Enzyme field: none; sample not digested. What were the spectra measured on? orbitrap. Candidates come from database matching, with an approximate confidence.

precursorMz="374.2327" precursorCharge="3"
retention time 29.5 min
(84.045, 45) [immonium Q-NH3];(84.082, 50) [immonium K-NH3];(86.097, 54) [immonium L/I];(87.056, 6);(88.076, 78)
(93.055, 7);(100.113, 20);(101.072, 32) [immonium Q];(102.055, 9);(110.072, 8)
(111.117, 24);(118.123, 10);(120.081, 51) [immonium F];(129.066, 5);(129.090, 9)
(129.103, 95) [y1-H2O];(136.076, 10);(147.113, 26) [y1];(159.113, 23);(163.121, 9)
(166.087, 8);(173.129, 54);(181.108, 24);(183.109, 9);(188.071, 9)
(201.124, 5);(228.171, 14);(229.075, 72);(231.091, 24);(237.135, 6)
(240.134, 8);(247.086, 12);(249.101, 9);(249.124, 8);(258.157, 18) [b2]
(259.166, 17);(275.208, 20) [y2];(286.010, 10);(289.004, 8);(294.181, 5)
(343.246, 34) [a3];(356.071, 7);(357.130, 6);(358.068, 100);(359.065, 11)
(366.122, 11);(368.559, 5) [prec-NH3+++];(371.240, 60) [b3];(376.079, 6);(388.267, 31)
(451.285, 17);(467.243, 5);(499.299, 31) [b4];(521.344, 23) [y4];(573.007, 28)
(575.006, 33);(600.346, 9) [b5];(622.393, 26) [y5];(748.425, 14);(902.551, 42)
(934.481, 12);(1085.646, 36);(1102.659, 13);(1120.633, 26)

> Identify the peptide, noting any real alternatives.
RTIQTFVKK
ID confidence: 0.99

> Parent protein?
PHD finger protein 23 (PHF23, Q9BUL5), residues 85 to 93.

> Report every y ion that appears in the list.
y1, y2, y4 and y5.

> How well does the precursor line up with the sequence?
m/z (calc) = 374.2328; error = -0.1 ppm.

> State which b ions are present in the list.
b2, b3, b4 and b5.